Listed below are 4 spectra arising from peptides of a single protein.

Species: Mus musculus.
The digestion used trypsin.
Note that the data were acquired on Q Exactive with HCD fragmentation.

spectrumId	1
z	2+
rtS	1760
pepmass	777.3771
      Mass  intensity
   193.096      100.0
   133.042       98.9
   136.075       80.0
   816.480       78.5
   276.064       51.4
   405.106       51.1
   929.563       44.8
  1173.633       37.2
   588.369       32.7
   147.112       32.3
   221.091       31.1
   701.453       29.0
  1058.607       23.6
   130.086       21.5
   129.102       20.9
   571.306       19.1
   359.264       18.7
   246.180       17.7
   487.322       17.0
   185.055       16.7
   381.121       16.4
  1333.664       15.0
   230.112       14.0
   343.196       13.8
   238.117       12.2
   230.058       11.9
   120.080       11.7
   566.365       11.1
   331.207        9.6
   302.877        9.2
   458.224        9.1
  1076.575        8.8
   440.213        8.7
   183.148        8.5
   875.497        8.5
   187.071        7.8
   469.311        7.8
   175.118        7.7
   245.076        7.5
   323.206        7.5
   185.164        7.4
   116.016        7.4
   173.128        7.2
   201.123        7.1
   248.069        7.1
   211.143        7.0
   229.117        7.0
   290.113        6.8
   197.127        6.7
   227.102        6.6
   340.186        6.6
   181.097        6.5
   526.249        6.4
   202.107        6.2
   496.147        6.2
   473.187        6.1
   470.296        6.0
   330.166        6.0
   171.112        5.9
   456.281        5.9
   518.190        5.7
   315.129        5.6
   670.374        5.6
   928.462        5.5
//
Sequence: GYC(+57.02)DEIDLTQLVK (99%)
What each peak is: y1-H2O (129.102), y1-NH3 (130.086), C(cam) immonium (133.042), Y immonium (136.075), y1 (147.112), a2 (193.096), internal ID-CO (201.123), b2 (221.091), internal ID (229.117), internal TQ (230.112), internal DE (245.076), y2 (246.180), internal C(+57.02)D-CO (248.069), internal C(+57.02)D (276.064), internal DLT (330.166), internal LTQ (343.196), y3 (359.264), b3 (381.121), internal C(+57.02)DE (405.106), y8-H2O^2 (456.281), internal DLTQ (458.224), y4-H2O (469.311), y4-NH3 (470.296), internal DEID (473.187), y4 (487.322), b4 (496.147), internal C(+57.02)DEI (518.190), y5 (588.369), y6 (701.453), y7 (816.480), y8 (929.563), y9 (1058.607), y10 (1173.633), y11 (1333.664)

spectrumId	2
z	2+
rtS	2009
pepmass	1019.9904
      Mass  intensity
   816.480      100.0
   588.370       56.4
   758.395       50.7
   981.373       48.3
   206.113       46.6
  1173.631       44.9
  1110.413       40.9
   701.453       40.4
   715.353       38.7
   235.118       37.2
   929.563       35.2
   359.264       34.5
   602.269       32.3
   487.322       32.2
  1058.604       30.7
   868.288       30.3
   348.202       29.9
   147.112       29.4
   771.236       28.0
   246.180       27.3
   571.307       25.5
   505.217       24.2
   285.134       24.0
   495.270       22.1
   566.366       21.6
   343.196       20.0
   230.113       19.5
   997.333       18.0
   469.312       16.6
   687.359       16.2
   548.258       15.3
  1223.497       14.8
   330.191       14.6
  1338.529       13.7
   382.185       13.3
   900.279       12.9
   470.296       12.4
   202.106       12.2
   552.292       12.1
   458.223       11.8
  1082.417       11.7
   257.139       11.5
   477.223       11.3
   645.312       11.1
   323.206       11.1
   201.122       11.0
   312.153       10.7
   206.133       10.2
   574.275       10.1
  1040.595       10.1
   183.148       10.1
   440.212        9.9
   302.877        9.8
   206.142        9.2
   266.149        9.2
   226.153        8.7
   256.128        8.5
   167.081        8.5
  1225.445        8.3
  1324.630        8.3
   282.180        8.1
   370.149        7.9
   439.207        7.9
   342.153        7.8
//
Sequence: IPHFGYC(+47.98)DEIDLTQLVK (90%)
What each peak is: y1 (147.112), a2 (183.148), internal TQ (230.113), internal PH (235.118), y2 (246.180), internal HF-CO (257.139), internal HF (285.134), b3-H2O (330.191), internal HFG (342.153), internal LTQ (343.196), b3 (348.202), y3 (359.264), internal PHF (382.185), internal PHFG (439.207), internal DLTQ (458.223), y4-H2O (469.312), y4-NH3 (470.296), y4 (487.322), b4 (495.270), internal HFGY (505.217), b5 (552.292), y5 (588.370), internal PHFGY (602.269), a6 (687.359), y6 (701.453), b6 (715.353), y7 (816.480), y8 (929.563), b8 (981.373), y9-H2O (1040.595), y9 (1058.604), a9 (1082.417), b9 (1110.413), y10 (1173.631), b10 (1223.497), y11 (1324.630), b11 (1338.529)

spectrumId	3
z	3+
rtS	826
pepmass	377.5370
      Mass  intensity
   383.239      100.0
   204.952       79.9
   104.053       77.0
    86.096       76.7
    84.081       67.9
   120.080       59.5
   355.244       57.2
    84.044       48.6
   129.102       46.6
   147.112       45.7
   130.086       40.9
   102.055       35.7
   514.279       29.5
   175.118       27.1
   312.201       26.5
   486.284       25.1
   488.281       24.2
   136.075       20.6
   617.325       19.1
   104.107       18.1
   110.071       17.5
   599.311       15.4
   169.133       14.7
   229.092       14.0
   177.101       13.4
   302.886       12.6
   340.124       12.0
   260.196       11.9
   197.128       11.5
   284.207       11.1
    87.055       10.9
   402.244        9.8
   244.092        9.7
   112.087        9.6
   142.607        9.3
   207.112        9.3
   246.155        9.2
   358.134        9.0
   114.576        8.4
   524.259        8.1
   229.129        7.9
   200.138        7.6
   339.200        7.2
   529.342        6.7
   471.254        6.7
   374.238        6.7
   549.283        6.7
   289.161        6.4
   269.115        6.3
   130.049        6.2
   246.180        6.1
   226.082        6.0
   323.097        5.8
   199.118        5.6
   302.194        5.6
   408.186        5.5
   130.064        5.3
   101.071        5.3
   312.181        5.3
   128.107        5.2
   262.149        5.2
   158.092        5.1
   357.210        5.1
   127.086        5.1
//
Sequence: (+42.01)-RLAMENNIK (90%)
What each peak is: E-H2O immonium (84.044), K-NH3 immonium (84.081), L/I immonium (86.096), N immonium (87.055), E immonium (102.055), M immonium (104.053), R-NH3 immonium (112.087), y1-H2O (129.102), y1-NH3 (130.086), y1 (147.112), b1 (199.118), internal EN-H2O (226.082), internal NN (229.092), internal EN (244.092), y2 (260.196), a2 (284.207), b2 (312.201), internal ENN-H2O (340.124), a3 (355.244), y3-NH3 (357.210), internal ENN (358.134), y3 (374.238), b3 (383.239), y4-NH3 (471.254), a4 (486.284), y4 (488.281), b4 (514.279), y5-H2O (599.311), y5 (617.325)

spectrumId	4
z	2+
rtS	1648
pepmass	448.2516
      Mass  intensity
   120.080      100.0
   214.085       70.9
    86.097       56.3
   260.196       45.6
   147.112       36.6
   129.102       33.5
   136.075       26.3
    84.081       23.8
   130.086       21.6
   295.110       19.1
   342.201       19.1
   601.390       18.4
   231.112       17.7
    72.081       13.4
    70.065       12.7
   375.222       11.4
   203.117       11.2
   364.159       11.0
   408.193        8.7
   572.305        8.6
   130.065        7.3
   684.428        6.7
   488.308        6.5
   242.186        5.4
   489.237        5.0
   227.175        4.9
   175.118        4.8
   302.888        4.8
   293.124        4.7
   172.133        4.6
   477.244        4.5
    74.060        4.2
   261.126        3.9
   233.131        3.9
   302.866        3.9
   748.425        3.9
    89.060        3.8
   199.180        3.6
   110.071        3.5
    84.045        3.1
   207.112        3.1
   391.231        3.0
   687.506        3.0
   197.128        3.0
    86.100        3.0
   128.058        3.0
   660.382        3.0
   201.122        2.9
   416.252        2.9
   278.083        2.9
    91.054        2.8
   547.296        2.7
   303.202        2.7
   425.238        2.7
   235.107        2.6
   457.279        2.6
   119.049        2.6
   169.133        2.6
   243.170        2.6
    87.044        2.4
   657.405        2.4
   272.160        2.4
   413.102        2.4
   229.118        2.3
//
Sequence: FM(+15.99)LLDLK (99%)
What each peak is: K-NH3 immonium (84.081), L/I immonium (86.097), F immonium (120.080), y1-H2O (129.102), y1-NH3 (130.086), y1 (147.112), internal LL-CO (199.180), internal LD-CO (201.122), internal LL (227.175), internal LD (229.118), b2-CH4SO (231.112), internal M(+15.99)L-CO (233.131), y2-H2O (242.186), y2-NH3 (243.170), y2 (260.196), internal M(+15.99)L (261.126), b2 (295.110), internal LLD (342.201), y3 (375.222), b3 (408.193), precursor-CH4SO^2 (416.252), b4-CH4SO (457.279), y4 (488.308), internal M(+15.99)LLD (489.237), b5-CH4SO (572.305), y5 (601.390), y6-CH4SO (684.428), y6 (748.425)

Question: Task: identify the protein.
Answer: Lipoamide acyltransferase component of branched-chain alpha-keto acid dehydrogenase complex, mitochondrial (Dbt, P53395).

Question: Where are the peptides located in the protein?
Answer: RLAMENNIK (179-187), IPHFGYCDEIDLTQLVK (273-289), GYCDEIDLTQLVK (277-289), FMLLDLK (476-482).

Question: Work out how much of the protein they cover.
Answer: 7% coverage, from 33 of 482 residues.